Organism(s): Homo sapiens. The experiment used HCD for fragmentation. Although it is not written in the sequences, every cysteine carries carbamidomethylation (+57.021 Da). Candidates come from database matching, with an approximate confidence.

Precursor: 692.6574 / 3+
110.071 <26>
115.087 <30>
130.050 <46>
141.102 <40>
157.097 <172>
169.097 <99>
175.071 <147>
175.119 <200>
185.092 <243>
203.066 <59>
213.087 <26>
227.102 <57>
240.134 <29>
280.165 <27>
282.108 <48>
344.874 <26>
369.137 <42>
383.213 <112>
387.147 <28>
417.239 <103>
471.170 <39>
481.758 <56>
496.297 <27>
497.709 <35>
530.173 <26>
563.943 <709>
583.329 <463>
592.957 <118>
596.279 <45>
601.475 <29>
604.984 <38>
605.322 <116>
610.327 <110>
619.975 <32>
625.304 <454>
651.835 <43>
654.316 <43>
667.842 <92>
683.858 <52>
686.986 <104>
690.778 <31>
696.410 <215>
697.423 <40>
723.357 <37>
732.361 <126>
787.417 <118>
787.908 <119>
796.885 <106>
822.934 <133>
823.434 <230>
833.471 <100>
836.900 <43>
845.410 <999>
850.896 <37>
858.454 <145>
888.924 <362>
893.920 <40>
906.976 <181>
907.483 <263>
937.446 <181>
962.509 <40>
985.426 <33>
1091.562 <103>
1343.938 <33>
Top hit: DSPSPEEDKEEHISLAHR
Assignment confidence: confident
Modifications: none
Chemical formula: C86H134N26O34
Calculated monoisotopic mass: 2074.9556 Da
Intensity explained: 64%
From protein: SH3 domain-containing kinase-binding protein 1 (SH3KBP1, Q96B97)
Position in protein: 508-525
Protein's organism: Homo sapiens
Neutral mass: 2074.950 Da
Stretches of unproven order: A16-H17
Fragment matches: 110.07 -> Imm-H, 157.10 -> int SP-CO, 175.07 -> a2, 175.12 -> y1, 185.09 -> int SP, 203.07 -> b2, 227.10 -> int PE, 282.11 -> b3-H2O, 369.14 -> b4-H2O, 383.21 -> y3, 387.15 -> b4, 417.24 -> y7 2+, 471.17 -> int PEED, 481.76 -> y8 2+, 496.30 -> y4, 583.33 -> y5, 592.96 -> y15 3+, 610.33 -> y10 2+, 625.30 -> y16 3+, 654.32 -> y17 3+, 667.84 -> y11 2+, 686.99 -> p-NH3 3+, 690.78 -> b12 2+, 696.41 -> y6, 723.36 -> y12-H2O 2+, 732.36 -> y12 2+, 796.89 -> y13 2+, 833.47 -> y7, 836.90 -> y14-NH3 2+, 845.41 -> y14 2+, 888.92 -> y15 2+, 937.45 -> y16 2+, 962.51 -> y8, 1091.56 -> y9